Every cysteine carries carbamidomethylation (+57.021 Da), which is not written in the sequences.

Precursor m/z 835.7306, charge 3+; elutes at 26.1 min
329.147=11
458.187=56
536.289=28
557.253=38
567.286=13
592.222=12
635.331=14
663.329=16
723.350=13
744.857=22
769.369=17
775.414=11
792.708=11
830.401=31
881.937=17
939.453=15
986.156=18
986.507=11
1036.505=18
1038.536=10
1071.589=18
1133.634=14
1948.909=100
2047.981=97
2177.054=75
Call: [Acetyl]-SAQEVADAFVKHYYTTFDTNR, 90%
Monoisotopic mass: 2504.1608 Da
Share of listed intensity explained: 67%
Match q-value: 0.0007
Protein: Nuclear transport factor 2 (P43SY_006989, A0AAD5M6H8)
Residues: 2-22
Order not shown by the fragments: S1-Q3, A8-V10, K11-H12, Y14-R21
Explained peaks:
1948.909  y16
2047.981  y17
2177.054  y18
458.187  b4
557.253  b5
744.857  b13++
881.937  y14++
663.329  b12++
939.453  y15++
723.350  y11++
329.147  b3

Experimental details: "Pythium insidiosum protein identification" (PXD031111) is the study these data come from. Sample species: Pythium sp. PV So7. Conditions of this sample: strain: Pi-S; material: cell-free culture filtrate; medium: Sabouraud dextrose broth; time: 7 days; treatment: 25 °C (ambient temperature). Protease for the digest: trypsin. Mass spectrometer used: Bruker Daltonics micrOTOF series.